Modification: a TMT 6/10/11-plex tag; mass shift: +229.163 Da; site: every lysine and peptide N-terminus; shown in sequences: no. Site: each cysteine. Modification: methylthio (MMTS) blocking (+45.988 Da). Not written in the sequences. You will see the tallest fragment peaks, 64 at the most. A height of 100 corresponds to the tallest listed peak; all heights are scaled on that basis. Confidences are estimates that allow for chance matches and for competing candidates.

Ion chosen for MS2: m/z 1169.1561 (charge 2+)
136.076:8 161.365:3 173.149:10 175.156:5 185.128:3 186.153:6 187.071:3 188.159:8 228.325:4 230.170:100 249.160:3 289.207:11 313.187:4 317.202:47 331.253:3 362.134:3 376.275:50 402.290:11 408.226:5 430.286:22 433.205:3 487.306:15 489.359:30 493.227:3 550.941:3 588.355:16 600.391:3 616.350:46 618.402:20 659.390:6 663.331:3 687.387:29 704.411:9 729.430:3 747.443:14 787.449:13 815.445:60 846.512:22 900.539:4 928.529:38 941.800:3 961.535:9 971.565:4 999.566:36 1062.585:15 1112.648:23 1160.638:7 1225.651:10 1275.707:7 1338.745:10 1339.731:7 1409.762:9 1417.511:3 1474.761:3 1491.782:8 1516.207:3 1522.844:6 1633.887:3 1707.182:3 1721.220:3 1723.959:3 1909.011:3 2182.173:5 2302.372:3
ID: SLGEAQLALYTDVEELK
Estimated confidence: 99%
Alternative assignments: none found
Mods: only the fixed ones
Chemical formula: C99[13C]8H175N21[15N]2O34
Precursor mass error: +4.1 ppm
Backbone bonds with an ion: 16 of 16
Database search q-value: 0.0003
Protein match: Cytoskeleton associated protein 4 (CKAP4, G1SCT0)
Residues: 438-454
Neutral mass: 2336.298 Da
Residues whose order the peaks leave open: none
Marked peaks:
136.076 8 Y immonium
161.365 3 unknown
173.149 10 unknown
175.156 5 unknown
185.128 3 int LA
186.153 6 unknown
187.071 3 int GE
188.159 8 unknown
228.325 4 unknown
230.170 100 tag ion
249.160 3 unknown
289.207 11 a_1
313.187 4 int AQL
317.202 47 b_1
331.253 3 unknown
362.134 3 unknown
376.275 50 y_1
402.290 11 a_2
408.226 5 unknown
430.286 22 b_2
433.205 3 unknown
487.306 15 b_3
489.359 30 y_2
493.227 3 int LYTD
550.941 3 unknown
588.355 16 a_4
600.391 3 y_3-H2O
616.350 46 b_4
618.402 20 y_3
659.390 6 a_5
663.331 3 unknown
687.387 29 b_5
704.411 9 unknown
729.430 3 y_4-H2O
747.443 14 y_4
787.449 13 a_6
815.445 60 b_6
846.512 22 y_5
900.539 4 a_7
928.529 38 b_7
941.800 3 unknown
961.535 9 y_6
971.565 4 a_8
999.566 36 b_8
1062.585 15 y_7
1112.648 23 b_9
1160.638 7 parent-NH3²⁺
1225.651 10 y_8
1275.707 7 b_10
1338.745 10 unknown
1339.731 7 unknown
1409.762 9 y_10
1417.511 3 unknown
1474.761 3 b_12-NH3
1491.782 8 b_12
1516.207 3 unknown
1522.844 6 y_11
1633.887 3 y_12-NH3
1707.182 3 unknown
1721.220 3 unknown
1723.959 3 unknown
1909.011 3 unknown
2182.173 5 unknown
2302.372 3 unknown

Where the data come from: The sample was obtained from Oryctolagus cuniculus. Recorded for this sample: strain: New Zealand White; material: left ventricular myocardium; tmt channels: daunorubicin-treated and saline control, 3 animals each. Peptides were generated by digestion with trypsin. Fragment spectra were generated by HCD and measured on Q Exactive.